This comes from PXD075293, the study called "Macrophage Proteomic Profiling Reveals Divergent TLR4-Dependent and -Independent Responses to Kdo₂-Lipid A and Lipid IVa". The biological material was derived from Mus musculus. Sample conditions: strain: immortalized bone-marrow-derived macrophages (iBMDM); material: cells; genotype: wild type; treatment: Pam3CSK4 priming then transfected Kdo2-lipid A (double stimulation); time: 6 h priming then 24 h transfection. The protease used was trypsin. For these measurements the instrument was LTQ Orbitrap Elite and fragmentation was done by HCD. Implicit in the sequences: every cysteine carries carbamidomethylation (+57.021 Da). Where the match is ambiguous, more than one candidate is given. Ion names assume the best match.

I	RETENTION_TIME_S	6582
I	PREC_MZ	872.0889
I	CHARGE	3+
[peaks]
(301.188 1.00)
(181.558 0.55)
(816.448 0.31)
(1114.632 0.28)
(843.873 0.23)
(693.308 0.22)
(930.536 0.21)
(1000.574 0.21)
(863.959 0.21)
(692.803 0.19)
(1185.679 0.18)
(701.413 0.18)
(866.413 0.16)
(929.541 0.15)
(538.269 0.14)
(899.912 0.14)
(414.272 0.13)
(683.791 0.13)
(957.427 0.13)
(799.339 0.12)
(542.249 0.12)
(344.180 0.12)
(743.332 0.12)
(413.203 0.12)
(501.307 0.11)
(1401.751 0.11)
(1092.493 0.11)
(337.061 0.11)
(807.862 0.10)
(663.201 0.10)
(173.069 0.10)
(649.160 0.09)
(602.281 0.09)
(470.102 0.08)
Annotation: 301.19 = y3 +PGK, 414.27 = y4 +L, 501.31 = y5 +S, 701.41 = y7 +SI, 816.45 = y8 +D, 929.54 = y9 +L, 1000.57 = y10 +A, 692.80 = b13^2, 743.33 = b14^2 +T, 807.86 = b15^2 +E, 899.91 = b17^2 +AL, 957.43 = b18^2 +D, 683.79 = b13-H2O^2, 799.34 = b15-NH3^2, 1092.49 = b21-NH3^2, 866.41 = p-NH3^3, 693.31 = b13^2+i
Peptide: DRPGTGEDDLEQATEALDSISLPGK
ID confidence: 0.90
Modified residues: none | Formula: C108H176N30O45 | Monoisotopic mass: 2613.2406 Da | Precursor mass error: +1.6 ppm | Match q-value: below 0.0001 | From protein: WD repeat-containing protein 81 (Wdr81, Q5ND34) | Protein positions: 645-669 | Precursor neutral mass: 2613.245 Da | Order not fixed by the main ion series: D1-A13, S19-I20, P23-K25